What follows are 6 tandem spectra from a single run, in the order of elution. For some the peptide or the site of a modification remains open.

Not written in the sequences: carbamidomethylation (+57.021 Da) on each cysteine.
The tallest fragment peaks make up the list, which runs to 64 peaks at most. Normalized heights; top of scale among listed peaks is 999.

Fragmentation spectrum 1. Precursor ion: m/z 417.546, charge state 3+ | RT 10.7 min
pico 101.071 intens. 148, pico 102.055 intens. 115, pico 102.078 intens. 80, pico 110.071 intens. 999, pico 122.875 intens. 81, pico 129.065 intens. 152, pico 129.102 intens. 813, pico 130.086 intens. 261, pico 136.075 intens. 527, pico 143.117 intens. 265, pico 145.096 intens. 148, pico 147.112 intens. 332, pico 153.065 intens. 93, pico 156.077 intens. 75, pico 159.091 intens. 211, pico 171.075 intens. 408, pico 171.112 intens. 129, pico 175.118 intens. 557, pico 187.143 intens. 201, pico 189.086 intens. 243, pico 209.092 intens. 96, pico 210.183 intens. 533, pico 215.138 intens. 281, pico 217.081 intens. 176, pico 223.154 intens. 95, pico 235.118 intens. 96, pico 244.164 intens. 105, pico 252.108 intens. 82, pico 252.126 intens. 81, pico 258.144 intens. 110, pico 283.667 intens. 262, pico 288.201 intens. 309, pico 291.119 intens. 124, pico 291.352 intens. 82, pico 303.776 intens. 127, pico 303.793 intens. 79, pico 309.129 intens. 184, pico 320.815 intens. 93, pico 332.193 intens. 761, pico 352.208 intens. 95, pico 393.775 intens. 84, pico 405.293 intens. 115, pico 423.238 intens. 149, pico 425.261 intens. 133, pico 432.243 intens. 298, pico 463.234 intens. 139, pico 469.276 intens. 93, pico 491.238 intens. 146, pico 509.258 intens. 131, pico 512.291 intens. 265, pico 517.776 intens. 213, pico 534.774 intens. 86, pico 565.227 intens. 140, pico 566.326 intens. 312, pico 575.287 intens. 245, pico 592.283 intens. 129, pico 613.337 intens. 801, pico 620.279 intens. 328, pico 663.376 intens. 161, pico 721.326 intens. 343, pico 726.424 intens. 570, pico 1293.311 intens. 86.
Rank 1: TDGNHLTSHLR
Est. probability: 0.99
Not ruled out: none
Modifications: none
Share of listed intensity explained: 41%
Peak annotations:
pico 101.071 intens. 148 <unknown>, pico 102.055 intens. 115 <unknown>, pico 102.078 intens. 80 <unknown>, pico 110.071 intens. 999 <immonium H>, pico 122.875 intens. 81 <unknown>, pico 129.065 intens. 152 <unknown>, pico 129.102 intens. 813 <unknown>, pico 130.086 intens. 261 <unknown>, pico 136.075 intens. 527 <unknown>, pico 143.117 intens. 265 <unknown>, pico 145.096 intens. 148 <unknown>, pico 147.112 intens. 332 <unknown>, pico 153.065 intens. 93 <unknown>, pico 156.077 intens. 75 <unknown>, pico 159.091 intens. 211 <unknown>, pico 171.075 intens. 408 <unknown>, pico 171.112 intens. 129 <unknown>, pico 175.118 intens. 557 <y1>, pico 187.143 intens. 201 <unknown>, pico 189.086 intens. 243 <a2>, pico 209.092 intens. 96 <unknown>, pico 210.183 intens. 533 <unknown>, pico 215.138 intens. 281 <unknown>, pico 217.081 intens. 176 <b2>, pico 223.154 intens. 95 <unknown>, pico 235.118 intens. 96 <unknown>, pico 244.164 intens. 105 <unknown>, pico 252.108 intens. 82 <unknown>, pico 252.126 intens. 81 <unknown>, pico 258.144 intens. 110 <unknown>, pico 283.667 intens. 262 <unknown>, pico 288.201 intens. 309 <y2>, pico 291.119 intens. 124 <unknown>, pico 291.352 intens. 82 <unknown>, pico 303.776 intens. 127 <unknown>, pico 303.793 intens. 79 <unknown>, pico 309.129 intens. 184 <internal GNH>, pico 320.815 intens. 93 <unknown>, pico 332.193 intens. 761 <unknown>, pico 352.208 intens. 95 <unknown>, pico 393.775 intens. 84 <unknown>, pico 405.293 intens. 115 <unknown>, pico 423.238 intens. 149 <y7-H2O++>, pico 425.261 intens. 133 <y3>, pico 432.243 intens. 298 <y7++>, pico 463.234 intens. 139 <unknown>, pico 469.276 intens. 93 <unknown>, pico 491.238 intens. 146 <unknown>, pico 509.258 intens. 131 <y9-NH3++>, pico 512.291 intens. 265 <y4>, pico 517.776 intens. 213 <y9++>, pico 534.774 intens. 86 <unknown>, pico 565.227 intens. 140 <unknown>, pico 566.326 intens. 312 <unknown>, pico 575.287 intens. 245 <y10++>, pico 592.283 intens. 129 <unknown>, pico 613.337 intens. 801 <y5>, pico 620.279 intens. 328 <b6-H2O>, pico 663.376 intens. 161 <unknown>, pico 721.326 intens. 343 <b7-H2O>, pico 726.424 intens. 570 <y6>, pico 1293.311 intens. 86 <unknown>.

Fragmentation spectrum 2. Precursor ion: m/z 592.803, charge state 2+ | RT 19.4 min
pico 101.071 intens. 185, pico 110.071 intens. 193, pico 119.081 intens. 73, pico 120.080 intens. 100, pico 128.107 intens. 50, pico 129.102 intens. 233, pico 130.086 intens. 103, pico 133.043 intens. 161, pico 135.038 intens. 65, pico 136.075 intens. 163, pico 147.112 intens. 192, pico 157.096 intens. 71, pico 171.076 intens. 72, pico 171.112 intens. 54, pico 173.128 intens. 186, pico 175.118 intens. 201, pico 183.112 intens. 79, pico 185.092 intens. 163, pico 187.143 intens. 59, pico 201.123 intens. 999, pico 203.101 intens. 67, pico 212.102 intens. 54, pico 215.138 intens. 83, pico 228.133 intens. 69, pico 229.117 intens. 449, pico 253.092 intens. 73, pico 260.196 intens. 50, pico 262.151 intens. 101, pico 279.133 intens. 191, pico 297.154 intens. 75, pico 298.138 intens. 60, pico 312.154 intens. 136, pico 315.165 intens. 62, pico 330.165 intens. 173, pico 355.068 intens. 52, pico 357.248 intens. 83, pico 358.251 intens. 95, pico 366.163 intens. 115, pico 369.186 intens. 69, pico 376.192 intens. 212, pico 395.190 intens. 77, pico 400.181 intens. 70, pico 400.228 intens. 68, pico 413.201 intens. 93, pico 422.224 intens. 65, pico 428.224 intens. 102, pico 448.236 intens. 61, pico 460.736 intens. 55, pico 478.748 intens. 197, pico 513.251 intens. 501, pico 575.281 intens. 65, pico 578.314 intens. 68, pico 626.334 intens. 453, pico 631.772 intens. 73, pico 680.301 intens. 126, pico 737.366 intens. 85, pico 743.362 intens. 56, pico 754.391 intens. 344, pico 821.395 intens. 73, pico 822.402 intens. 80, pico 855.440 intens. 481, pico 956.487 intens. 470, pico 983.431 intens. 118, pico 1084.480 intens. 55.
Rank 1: DLTTQLHNSR
Est. probability: 0.99
Not ruled out: none
Modifications: none
Share of listed intensity explained: 61%
Peak annotations:
pico 101.071 intens. 185 <immonium Q>, pico 110.071 intens. 193 <immonium H>, pico 119.081 intens. 73 <unknown>, pico 120.080 intens. 100 <unknown>, pico 128.107 intens. 50 <unknown>, pico 129.102 intens. 233 <unknown>, pico 130.086 intens. 103 <unknown>, pico 133.043 intens. 161 <unknown>, pico 135.038 intens. 65 <unknown>, pico 136.075 intens. 163 <unknown>, pico 147.112 intens. 192 <unknown>, pico 157.096 intens. 71 <unknown>, pico 171.076 intens. 72 <unknown>, pico 171.112 intens. 54 <unknown>, pico 173.128 intens. 186 <unknown>, pico 175.118 intens. 201 <y1>, pico 183.112 intens. 79 <unknown>, pico 185.092 intens. 163 <internal TT-H2O>, pico 187.143 intens. 59 <internal LT-CO>, pico 201.123 intens. 999 <a2>, pico 203.101 intens. 67 <internal TT>, pico 212.102 intens. 54 <unknown>, pico 215.138 intens. 83 <internal LT>, pico 228.133 intens. 69 <unknown>, pico 229.117 intens. 449 <b2>, pico 253.092 intens. 73 <unknown>, pico 260.196 intens. 50 <unknown>, pico 262.151 intens. 101 <y2>, pico 279.133 intens. 191 <unknown>, pico 297.154 intens. 75 <unknown>, pico 298.138 intens. 60 <unknown>, pico 312.154 intens. 136 <b3-H2O>, pico 315.165 intens. 62 <unknown>, pico 330.165 intens. 173 <b3>, pico 355.068 intens. 52 <unknown>, pico 357.248 intens. 83 <unknown>, pico 358.251 intens. 95 <unknown>, pico 366.163 intens. 115 <unknown>, pico 369.186 intens. 69 <y6-NH3++>, pico 376.192 intens. 212 <y3>, pico 395.190 intens. 77 <unknown>, pico 400.181 intens. 70 <unknown>, pico 400.228 intens. 68 <unknown>, pico 413.201 intens. 93 <b4-H2O>, pico 422.224 intens. 65 <unknown>, pico 428.224 intens. 102 <y7++>, pico 448.236 intens. 61 <unknown>, pico 460.736 intens. 55 <unknown>, pico 478.748 intens. 197 <y8++>, pico 513.251 intens. 501 <y4>, pico 575.281 intens. 65 <unknown>, pico 578.314 intens. 68 <unknown>, pico 626.334 intens. 453 <y5>, pico 631.772 intens. 73 <unknown>, pico 680.301 intens. 126 <unknown>, pico 737.366 intens. 85 <y6-NH3>, pico 743.362 intens. 56 <unknown>, pico 754.391 intens. 344 <y6>, pico 821.395 intens. 73 <unknown>, pico 822.402 intens. 80 <unknown>, pico 855.440 intens. 481 <y7>, pico 956.487 intens. 470 <y8>, pico 983.431 intens. 118 <unknown>, pico 1084.480 intens. 55 <unknown>.

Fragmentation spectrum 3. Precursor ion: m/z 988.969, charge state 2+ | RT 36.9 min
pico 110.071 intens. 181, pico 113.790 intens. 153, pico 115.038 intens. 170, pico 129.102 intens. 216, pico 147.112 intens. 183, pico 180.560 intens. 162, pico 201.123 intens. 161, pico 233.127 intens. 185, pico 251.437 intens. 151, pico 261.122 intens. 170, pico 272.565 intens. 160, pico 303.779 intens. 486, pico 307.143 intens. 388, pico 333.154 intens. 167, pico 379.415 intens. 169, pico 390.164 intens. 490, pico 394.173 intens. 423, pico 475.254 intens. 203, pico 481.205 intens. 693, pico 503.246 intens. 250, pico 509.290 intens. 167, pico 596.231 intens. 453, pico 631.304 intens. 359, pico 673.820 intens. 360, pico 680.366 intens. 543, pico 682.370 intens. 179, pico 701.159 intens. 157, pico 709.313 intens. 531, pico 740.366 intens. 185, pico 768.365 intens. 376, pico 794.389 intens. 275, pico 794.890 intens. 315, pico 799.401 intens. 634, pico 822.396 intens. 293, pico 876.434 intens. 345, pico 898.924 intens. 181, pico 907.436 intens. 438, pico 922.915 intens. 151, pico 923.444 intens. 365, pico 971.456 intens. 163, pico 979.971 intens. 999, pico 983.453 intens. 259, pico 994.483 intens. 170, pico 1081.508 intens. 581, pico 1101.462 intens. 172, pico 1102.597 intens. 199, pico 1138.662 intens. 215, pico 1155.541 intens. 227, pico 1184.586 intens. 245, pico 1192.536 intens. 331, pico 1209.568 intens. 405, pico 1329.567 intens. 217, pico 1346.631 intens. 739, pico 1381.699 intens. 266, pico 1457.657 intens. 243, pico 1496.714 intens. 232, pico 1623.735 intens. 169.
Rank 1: YPELQHQSATLLDSSCK
Est. probability: 0.75
Not ruled out: none
Peak annotations:
pico 110.071 intens. 181 <immonium H>, pico 113.790 intens. 153 <unknown>, pico 115.038 intens. 170 <unknown>, pico 129.102 intens. 216 <y1-H2O>, pico 147.112 intens. 183 <y1>, pico 180.560 intens. 162 <unknown>, pico 201.123 intens. 161 <unknown>, pico 233.127 intens. 185 <a2>, pico 251.437 intens. 151 <unknown>, pico 261.122 intens. 170 <b2>, pico 272.565 intens. 160 <unknown>, pico 303.779 intens. 486 <unknown>, pico 307.143 intens. 388 <y2>, pico 333.154 intens. 167 <unknown>, pico 379.415 intens. 169 <unknown>, pico 390.164 intens. 490 <b3>, pico 394.173 intens. 423 <y3>, pico 475.254 intens. 203 <a4>, pico 481.205 intens. 693 <y4>, pico 503.246 intens. 250 <b4>, pico 509.290 intens. 167 <unknown>, pico 596.231 intens. 453 <y5>, pico 631.304 intens. 359 <b5>, pico 673.820 intens. 360 <y12++>, pico 680.366 intens. 543 <unknown>, pico 682.370 intens. 179 <unknown>, pico 701.159 intens. 157 <unknown>, pico 709.313 intens. 531 <y6>, pico 740.366 intens. 185 <a6>, pico 768.365 intens. 376 <b6>, pico 794.389 intens. 275 <y14++>, pico 794.890 intens. 315 <y14++ isotope>, pico 799.401 intens. 634 <unknown>, pico 822.396 intens. 293 <y7>, pico 876.434 intens. 345 <unknown>, pico 898.924 intens. 181 <y16-NH3++>, pico 907.436 intens. 438 <y16++>, pico 922.915 intens. 151 <unknown>, pico 923.444 intens. 365 <y8>, pico 971.456 intens. 163 <unknown>, pico 979.971 intens. 999 <p-H2O++>, pico 983.453 intens. 259 <b8>, pico 994.483 intens. 170 <y9>, pico 1081.508 intens. 581 <y10>, pico 1101.462 intens. 172 <unknown>, pico 1102.597 intens. 199 <unknown>, pico 1138.662 intens. 215 <unknown>, pico 1155.541 intens. 227 <b10>, pico 1184.586 intens. 245 <unknown>, pico 1192.536 intens. 331 <y11-NH3>, pico 1209.568 intens. 405 <y11>, pico 1329.567 intens. 217 <unknown>, pico 1346.631 intens. 739 <y12>, pico 1381.699 intens. 266 <b12>, pico 1457.657 intens. 243 <y13-NH3>, pico 1496.714 intens. 232 <b13>, pico 1623.735 intens. 169 <unknown>.

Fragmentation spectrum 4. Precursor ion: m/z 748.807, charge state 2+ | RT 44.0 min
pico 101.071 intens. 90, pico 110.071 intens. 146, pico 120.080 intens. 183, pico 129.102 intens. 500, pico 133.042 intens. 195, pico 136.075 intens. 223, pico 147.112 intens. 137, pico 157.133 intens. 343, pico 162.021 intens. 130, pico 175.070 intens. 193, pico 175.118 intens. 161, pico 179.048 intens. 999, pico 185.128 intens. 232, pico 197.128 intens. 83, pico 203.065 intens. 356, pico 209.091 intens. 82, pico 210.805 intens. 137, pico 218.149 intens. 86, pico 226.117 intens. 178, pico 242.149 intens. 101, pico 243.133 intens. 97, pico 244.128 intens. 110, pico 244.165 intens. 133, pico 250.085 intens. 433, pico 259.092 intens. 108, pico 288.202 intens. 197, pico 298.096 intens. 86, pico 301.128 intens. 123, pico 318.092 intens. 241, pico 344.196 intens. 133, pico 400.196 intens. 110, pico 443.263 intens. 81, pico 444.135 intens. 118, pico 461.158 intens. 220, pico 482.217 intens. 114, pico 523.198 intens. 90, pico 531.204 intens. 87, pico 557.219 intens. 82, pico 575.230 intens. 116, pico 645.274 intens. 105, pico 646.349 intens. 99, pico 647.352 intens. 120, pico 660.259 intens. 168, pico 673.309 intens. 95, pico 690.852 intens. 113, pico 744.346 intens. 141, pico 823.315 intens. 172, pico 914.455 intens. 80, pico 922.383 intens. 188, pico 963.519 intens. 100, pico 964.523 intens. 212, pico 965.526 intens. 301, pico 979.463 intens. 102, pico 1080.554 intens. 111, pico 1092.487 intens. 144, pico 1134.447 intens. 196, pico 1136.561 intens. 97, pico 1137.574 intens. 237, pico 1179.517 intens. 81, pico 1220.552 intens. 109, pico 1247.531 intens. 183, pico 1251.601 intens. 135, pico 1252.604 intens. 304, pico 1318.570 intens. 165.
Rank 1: SDDSGLVYHCLAC
Est. probability: 0.99
Not ruled out: none
Modifications: only the fixed ones
Share of listed intensity explained: 45%
Peak annotations:
pico 101.071 intens. 90 <unknown>, pico 110.071 intens. 146 <immonium H>, pico 120.080 intens. 183 <unknown>, pico 129.102 intens. 500 <unknown>, pico 133.042 intens. 195 <immonium C(cam)>, pico 136.075 intens. 223 <immonium Y>, pico 147.112 intens. 137 <unknown>, pico 157.133 intens. 343 <unknown>, pico 162.021 intens. 130 <unknown>, pico 175.070 intens. 193 <a2>, pico 175.118 intens. 161 <unknown>, pico 179.048 intens. 999 <y1>, pico 185.128 intens. 232 <unknown>, pico 197.128 intens. 83 <unknown>, pico 203.065 intens. 356 <b2>, pico 209.091 intens. 82 <unknown>, pico 210.805 intens. 137 <unknown>, pico 218.149 intens. 86 <unknown>, pico 226.117 intens. 178 <unknown>, pico 242.149 intens. 101 <unknown>, pico 243.133 intens. 97 <unknown>, pico 244.128 intens. 110 <unknown>, pico 244.165 intens. 133 <unknown>, pico 250.085 intens. 433 <y2>, pico 259.092 intens. 108 <unknown>, pico 288.202 intens. 197 <unknown>, pico 298.096 intens. 86 <unknown>, pico 301.128 intens. 123 <unknown>, pico 318.092 intens. 241 <b3>, pico 344.196 intens. 133 <unknown>, pico 400.196 intens. 110 <internal VYH>, pico 443.263 intens. 81 <unknown>, pico 444.135 intens. 118 <b5-H2O>, pico 461.158 intens. 220 <internal YHC>, pico 482.217 intens. 114 <internal HCLA>, pico 523.198 intens. 90 <y4>, pico 531.204 intens. 87 <unknown>, pico 557.219 intens. 82 <b6-H2O>, pico 575.230 intens. 116 <b6>, pico 645.274 intens. 105 <unknown>, pico 646.349 intens. 99 <unknown>, pico 647.352 intens. 120 <unknown>, pico 660.259 intens. 168 <y5>, pico 673.309 intens. 95 <unknown>, pico 690.852 intens. 113 <unknown>, pico 744.346 intens. 141 <unknown>, pico 823.315 intens. 172 <y6>, pico 914.455 intens. 80 <unknown>, pico 922.383 intens. 188 <y7>, pico 963.519 intens. 100 <unknown>, pico 964.523 intens. 212 <unknown>, pico 965.526 intens. 301 <unknown>, pico 979.463 intens. 102 <unknown>, pico 1080.554 intens. 111 <unknown>, pico 1092.487 intens. 144 <y9>, pico 1134.447 intens. 196 <b10>, pico 1136.561 intens. 97 <unknown>, pico 1137.574 intens. 237 <unknown>, pico 1179.517 intens. 81 <y10>, pico 1220.552 intens. 109 <unknown>, pico 1247.531 intens. 183 <b11>, pico 1251.601 intens. 135 <unknown>, pico 1252.604 intens. 304 <unknown>, pico 1318.570 intens. 165 <b12>.

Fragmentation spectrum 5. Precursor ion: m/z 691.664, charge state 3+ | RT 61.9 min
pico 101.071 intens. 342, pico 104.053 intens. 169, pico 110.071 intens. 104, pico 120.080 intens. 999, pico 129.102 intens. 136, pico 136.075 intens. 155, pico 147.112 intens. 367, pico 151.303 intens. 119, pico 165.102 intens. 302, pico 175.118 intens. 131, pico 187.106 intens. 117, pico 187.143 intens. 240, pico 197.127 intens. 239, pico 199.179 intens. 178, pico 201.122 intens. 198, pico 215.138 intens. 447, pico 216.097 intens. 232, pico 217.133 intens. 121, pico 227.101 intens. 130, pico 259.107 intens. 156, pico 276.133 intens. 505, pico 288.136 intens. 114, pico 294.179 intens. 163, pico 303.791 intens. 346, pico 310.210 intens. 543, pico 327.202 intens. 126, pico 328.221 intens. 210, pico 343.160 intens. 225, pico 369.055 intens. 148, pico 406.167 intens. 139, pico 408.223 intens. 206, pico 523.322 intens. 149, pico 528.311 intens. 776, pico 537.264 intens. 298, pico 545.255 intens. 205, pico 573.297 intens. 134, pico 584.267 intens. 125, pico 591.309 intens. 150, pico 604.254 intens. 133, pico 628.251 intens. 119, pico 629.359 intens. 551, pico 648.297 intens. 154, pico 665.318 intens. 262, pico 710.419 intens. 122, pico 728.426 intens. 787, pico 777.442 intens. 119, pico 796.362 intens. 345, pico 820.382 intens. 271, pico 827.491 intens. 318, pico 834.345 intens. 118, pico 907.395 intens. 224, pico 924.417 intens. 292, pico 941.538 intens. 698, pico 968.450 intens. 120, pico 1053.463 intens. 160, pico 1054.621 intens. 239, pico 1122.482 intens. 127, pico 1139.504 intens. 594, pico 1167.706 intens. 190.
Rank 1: FQTTINDISQQMQENFK with an M+1 precursor
Est. probability: 0.99
Not ruled out: none
Modifications: none
Share of listed intensity explained: 40%
Peak annotations:
pico 101.071 intens. 342 <immonium Q>, pico 104.053 intens. 169 <immonium M>, pico 110.071 intens. 104 <unknown>, pico 120.080 intens. 999 <immonium F>, pico 129.102 intens. 136 <y1-H2O>, pico 136.075 intens. 155 <unknown>, pico 147.112 intens. 367 <y1>, pico 151.303 intens. 119 <unknown>, pico 165.102 intens. 302 <unknown>, pico 175.118 intens. 131 <unknown>, pico 187.106 intens. 117 <unknown>, pico 187.143 intens. 240 <unknown>, pico 197.127 intens. 239 <unknown>, pico 199.179 intens. 178 <unknown>, pico 201.122 intens. 198 <unknown>, pico 215.138 intens. 447 <unknown>, pico 216.097 intens. 232 <unknown>, pico 217.133 intens. 121 <unknown>, pico 227.101 intens. 130 <unknown>, pico 259.107 intens. 156 <b2-NH3>, pico 276.133 intens. 505 <b2>, pico 288.136 intens. 114 <unknown>, pico 294.179 intens. 163 <y2>, pico 303.791 intens. 346 <unknown>, pico 310.210 intens. 543 <unknown>, pico 327.202 intens. 126 <unknown>, pico 328.221 intens. 210 <unknown>, pico 343.160 intens. 225 <internal IND>, pico 369.055 intens. 148 <unknown>, pico 406.167 intens. 139 <unknown>, pico 408.223 intens. 206 <y3>, pico 523.322 intens. 149 <unknown>, pico 528.311 intens. 776 <unknown>, pico 537.264 intens. 298 <y4>, pico 545.255 intens. 205 <unknown>, pico 573.297 intens. 134 <b5-H2O>, pico 584.267 intens. 125 <unknown>, pico 591.309 intens. 150 <b5>, pico 604.254 intens. 133 <unknown>, pico 628.251 intens. 119 <unknown>, pico 629.359 intens. 551 <unknown>, pico 648.297 intens. 154 <y5-NH3>, pico 665.318 intens. 262 <y5>, pico 710.419 intens. 122 <unknown>, pico 728.426 intens. 787 <unknown>, pico 777.442 intens. 119 <unknown>, pico 796.362 intens. 345 <y6>, pico 820.382 intens. 271 <b7>, pico 827.491 intens. 318 <unknown>, pico 834.345 intens. 118 <unknown>, pico 907.395 intens. 224 <y7-NH3>, pico 924.417 intens. 292 <y7>, pico 941.538 intens. 698 <unknown>, pico 968.450 intens. 120 <unknown>, pico 1053.463 intens. 160 <unknown>, pico 1054.621 intens. 239 <unknown>, pico 1122.482 intens. 127 <y9-NH3>, pico 1139.504 intens. 594 <y9>, pico 1167.706 intens. 190 <unknown>.

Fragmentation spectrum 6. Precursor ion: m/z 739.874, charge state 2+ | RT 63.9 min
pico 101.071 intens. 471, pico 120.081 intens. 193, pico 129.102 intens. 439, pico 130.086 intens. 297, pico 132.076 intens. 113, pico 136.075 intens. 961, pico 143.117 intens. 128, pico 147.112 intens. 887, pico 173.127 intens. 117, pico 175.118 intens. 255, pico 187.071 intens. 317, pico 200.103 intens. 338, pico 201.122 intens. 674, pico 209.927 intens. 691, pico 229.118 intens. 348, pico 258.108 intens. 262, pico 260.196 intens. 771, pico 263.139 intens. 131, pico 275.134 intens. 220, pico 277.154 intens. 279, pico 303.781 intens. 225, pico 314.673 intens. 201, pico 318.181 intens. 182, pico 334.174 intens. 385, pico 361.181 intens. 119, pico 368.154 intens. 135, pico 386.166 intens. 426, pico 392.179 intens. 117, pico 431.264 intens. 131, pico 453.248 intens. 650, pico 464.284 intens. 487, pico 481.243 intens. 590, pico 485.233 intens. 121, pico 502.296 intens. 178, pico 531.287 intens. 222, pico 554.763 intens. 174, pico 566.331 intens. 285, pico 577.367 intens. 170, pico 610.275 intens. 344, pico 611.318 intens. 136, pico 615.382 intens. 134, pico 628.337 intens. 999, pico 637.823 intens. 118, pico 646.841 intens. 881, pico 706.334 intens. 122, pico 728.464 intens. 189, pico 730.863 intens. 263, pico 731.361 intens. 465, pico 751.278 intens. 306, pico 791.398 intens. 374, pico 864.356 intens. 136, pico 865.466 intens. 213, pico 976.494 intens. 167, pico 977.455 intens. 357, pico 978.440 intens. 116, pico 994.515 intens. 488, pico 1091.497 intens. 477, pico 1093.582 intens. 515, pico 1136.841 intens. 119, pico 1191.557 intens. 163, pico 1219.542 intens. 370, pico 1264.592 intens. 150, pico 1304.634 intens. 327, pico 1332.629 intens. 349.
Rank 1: ADAQVEDLLNQLK, carrying a sodium ion in place of a proton (+21.982 Da) at an undetermined site
Est. probability: 0.90
Not ruled out: none
Peak annotations:
pico 101.071 intens. 471 <immonium Q>, pico 120.081 intens. 193 <unknown>, pico 129.102 intens. 439 <y1-H2O>, pico 130.086 intens. 297 <y1-NH3>, pico 132.076 intens. 113 <unknown>, pico 136.075 intens. 961 <unknown>, pico 143.117 intens. 128 <unknown>, pico 147.112 intens. 887 <y1>, pico 173.127 intens. 117 <unknown>, pico 175.118 intens. 255 <unknown>, pico 187.071 intens. 317 <b2>, pico 200.103 intens. 338 <internal AQ>, pico 201.122 intens. 674 <internal VE-CO>, pico 209.927 intens. 691 <unknown>, pico 229.118 intens. 348 <internal VE>, pico 258.108 intens. 262 <b3>, pico 260.196 intens. 771 <y2>, pico 263.139 intens. 131 <unknown>, pico 275.134 intens. 220 <unknown>, pico 277.154 intens. 279 <unknown>, pico 303.781 intens. 225 <unknown>, pico 314.673 intens. 201 <unknown>, pico 318.181 intens. 182 <unknown>, pico 334.174 intens. 385 <unknown>, pico 361.181 intens. 119 <unknown>, pico 368.154 intens. 135 <b4-H2O>, pico 386.166 intens. 426 <b4>, pico 392.179 intens. 117 <unknown>, pico 431.264 intens. 131 <unknown>, pico 453.248 intens. 650 <unknown>, pico 464.284 intens. 487 <unknown>, pico 481.243 intens. 590 <unknown>, pico 485.233 intens. 121 <b5>, pico 502.296 intens. 178 <y4>, pico 531.287 intens. 222 <unknown>, pico 554.763 intens. 174 <unknown>, pico 566.331 intens. 285 <unknown>, pico 577.367 intens. 170 <unknown>, pico 610.275 intens. 344 <unknown>, pico 611.318 intens. 136 <y10++>, pico 615.382 intens. 134 <y5>, pico 628.337 intens. 999 <unknown>, pico 637.823 intens. 118 <unknown>, pico 646.841 intens. 881 <y11++>, pico 706.334 intens. 122 <unknown>, pico 728.464 intens. 189 <y6>, pico 730.863 intens. 263 <p-H2O++>, pico 731.361 intens. 465 <p-NH3++>, pico 751.278 intens. 306 <b7>, pico 791.398 intens. 374 <unknown>, pico 864.356 intens. 136 <b8>, pico 865.466 intens. 213 <y7>, pico 976.494 intens. 167 <y8-H2O>, pico 977.455 intens. 357 <b9>, pico 978.440 intens. 116 <unknown>, pico 994.515 intens. 488 <y8>, pico 1091.497 intens. 477 <b10>, pico 1093.582 intens. 515 <y9>, pico 1136.841 intens. 119 <unknown>, pico 1191.557 intens. 163 <a11>, pico 1219.542 intens. 370 <b11>, pico 1264.592 intens. 150 <unknown>, pico 1304.634 intens. 327 <a12>, pico 1332.629 intens. 349 <b12>.

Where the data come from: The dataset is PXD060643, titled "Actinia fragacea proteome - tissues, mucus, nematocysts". The specimen is from Actinia fragacea. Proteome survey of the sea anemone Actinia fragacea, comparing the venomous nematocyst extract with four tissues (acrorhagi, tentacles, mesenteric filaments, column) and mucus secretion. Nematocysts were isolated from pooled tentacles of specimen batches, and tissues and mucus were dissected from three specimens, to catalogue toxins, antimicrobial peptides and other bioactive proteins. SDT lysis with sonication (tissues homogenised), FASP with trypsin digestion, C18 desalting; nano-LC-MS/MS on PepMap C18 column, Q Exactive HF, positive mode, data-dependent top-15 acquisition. Conditions of this sample: extract: SDT buffer protein extract, trypsin digest. Proteolysis: trypsin. Acquisition details: instrument Q Exactive HF, fragmentation HCD.